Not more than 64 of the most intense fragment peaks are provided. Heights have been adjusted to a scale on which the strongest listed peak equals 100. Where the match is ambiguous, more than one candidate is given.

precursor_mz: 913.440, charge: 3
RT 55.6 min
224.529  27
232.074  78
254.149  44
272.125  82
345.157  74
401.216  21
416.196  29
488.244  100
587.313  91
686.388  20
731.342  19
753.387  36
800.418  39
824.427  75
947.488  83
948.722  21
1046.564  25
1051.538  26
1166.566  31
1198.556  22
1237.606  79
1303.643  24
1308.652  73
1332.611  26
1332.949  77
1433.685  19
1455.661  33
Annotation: y3 401.216; y4 488.244; y5 587.313; y6 686.388; y7 800.418; y8 947.488; y9 1046.564; y12 1303.643; b2 232.074; b3 345.157; b4 416.196
Candidate peptides: {"AC[Carbamidomethyl]LAAVENSDKFEGAEVFNVVSPER": 0.90}
Modified residues: carbamidomethylation on C2 | Molecular formula: C118H184N32O41S | Calculated mass: 2737.3017 Da | Bonds covered: 11 of 24

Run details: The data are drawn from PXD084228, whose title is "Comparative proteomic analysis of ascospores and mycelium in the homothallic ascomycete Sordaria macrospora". The sample under study is from Sordaria macrospora. Recorded for this sample: genotype: wild type; medium: SWG medium. Peptides were produced with trypsin as the protease. How were the spectra acquired? On Q Exactive HF, using HCD.